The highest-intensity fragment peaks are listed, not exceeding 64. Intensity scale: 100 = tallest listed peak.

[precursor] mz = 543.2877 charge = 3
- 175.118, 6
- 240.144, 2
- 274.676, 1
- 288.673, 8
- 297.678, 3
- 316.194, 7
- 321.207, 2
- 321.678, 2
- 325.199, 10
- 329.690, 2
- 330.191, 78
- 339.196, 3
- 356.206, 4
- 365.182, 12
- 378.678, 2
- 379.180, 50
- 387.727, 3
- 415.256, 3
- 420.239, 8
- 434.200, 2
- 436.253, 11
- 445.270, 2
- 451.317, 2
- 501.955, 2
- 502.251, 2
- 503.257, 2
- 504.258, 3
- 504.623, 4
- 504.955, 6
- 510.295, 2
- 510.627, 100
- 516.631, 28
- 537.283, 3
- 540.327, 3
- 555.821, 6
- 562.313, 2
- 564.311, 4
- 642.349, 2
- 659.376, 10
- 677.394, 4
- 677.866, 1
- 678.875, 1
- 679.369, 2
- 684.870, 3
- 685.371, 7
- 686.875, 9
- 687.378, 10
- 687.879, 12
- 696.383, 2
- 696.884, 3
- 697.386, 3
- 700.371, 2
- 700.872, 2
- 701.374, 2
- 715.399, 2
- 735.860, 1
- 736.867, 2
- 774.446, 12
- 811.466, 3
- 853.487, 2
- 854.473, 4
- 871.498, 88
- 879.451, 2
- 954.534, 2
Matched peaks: 175.118 y1 | 330.191 b3-H3PO4++ | 339.196 y5++ | 379.180 b3++ | 387.727 y6++ | 436.253 y7++ | 510.627 precursor-H3PO4+++ | 537.283 precursor-H2O+++ | 564.311 y4 | 659.376 b3-H3PO4 | 677.394 y5 | 697.386 internal-PPIFEI | 774.446 y6 | 853.487 b5-H3PO4 | 854.473 y7-NH3 | 871.498 y7
Likeliest peptide: (+304.21)-S(+79.97)ERPPIFEIR, 95%
Modified residues: a TMTpro tag on the N-terminus and phosphorylation on S1 | Formula: C64[13C]7H116N17[15N]2O22P | Monoisotopic mass: 1626.8455 Da | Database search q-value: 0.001

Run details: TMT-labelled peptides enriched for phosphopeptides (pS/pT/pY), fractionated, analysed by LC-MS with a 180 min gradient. Experimental condition: fraction: 7. Digestion enzyme: trypsin. Frag. method: HCD.